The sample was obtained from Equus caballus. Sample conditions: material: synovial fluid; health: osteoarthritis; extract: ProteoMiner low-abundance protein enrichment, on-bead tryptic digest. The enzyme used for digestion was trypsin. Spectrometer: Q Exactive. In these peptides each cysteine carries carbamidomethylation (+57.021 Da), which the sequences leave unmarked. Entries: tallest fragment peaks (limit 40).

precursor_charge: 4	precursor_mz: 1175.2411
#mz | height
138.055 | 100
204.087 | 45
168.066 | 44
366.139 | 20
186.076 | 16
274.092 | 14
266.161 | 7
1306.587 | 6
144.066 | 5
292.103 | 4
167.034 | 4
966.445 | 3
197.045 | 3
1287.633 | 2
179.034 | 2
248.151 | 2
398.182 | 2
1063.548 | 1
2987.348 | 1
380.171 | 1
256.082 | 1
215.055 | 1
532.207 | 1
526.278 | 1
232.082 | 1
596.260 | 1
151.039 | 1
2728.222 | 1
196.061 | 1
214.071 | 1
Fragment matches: nothing assigned
Proposed peptide: unknown
Observed mass: 4696.935 Da